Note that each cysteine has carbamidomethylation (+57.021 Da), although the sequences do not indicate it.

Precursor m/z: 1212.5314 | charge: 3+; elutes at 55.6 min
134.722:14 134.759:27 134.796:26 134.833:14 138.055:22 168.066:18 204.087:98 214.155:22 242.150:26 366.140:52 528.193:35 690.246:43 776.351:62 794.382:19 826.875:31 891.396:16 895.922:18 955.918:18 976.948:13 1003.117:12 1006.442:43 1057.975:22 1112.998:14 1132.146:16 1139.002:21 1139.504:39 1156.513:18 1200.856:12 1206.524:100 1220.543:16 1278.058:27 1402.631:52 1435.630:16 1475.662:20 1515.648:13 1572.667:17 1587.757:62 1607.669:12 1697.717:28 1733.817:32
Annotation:
| m/z | ion |
|---|---|
| 214.155 | a_2 |
| 242.150 | b_2 |
| 776.351 | y_14++ |
| 826.875 | y_15++ |
| 891.396 | y_16++ |
| 955.918 | y_17++ |
| 1006.442 | y_18++ |
| 1112.998 | y_20++ |
| 1132.146 | y_30+++ |
| 1156.513 | y_21++ |
| 1206.524 | prec-H2O+++ |
| 1220.543 | y_22++ |
| 1278.058 | y_23++ |
| 1435.630 | y_26++ |
| 1515.648 | b_27++ |
| 1572.667 | y_28++ |
| 1607.669 | b_14-NH3 |
| 1697.717 | y_30++ |
Assignment: QISYNCSDLDQSNVTEETPEGEEHPVADTENK (probable, 90%)
Mods: only the fixed ones | Calculated mass: 3634.5489 Da | Explained intensity: 42% | Bond coverage: 13 of 31 | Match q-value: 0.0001 | Observed mass: 3634.572 Da | Residues whose order the peaks leave open: Q1-I2, S3-Y4, N5-C6, S7-L9, N13-V14, P19-A27, D28-K32

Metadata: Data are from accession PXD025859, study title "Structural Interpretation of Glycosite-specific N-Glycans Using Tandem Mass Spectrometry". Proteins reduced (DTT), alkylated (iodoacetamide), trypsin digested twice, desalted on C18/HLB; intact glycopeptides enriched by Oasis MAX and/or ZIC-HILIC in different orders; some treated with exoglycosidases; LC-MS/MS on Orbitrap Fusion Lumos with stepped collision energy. Recorded for this sample: organism: Mus musculus; material: brain; treatment: hexosaminidase. Digestion: trypsin. The instrument was Orbitrap Fusion Lumos, and the fragmentation method was HCD.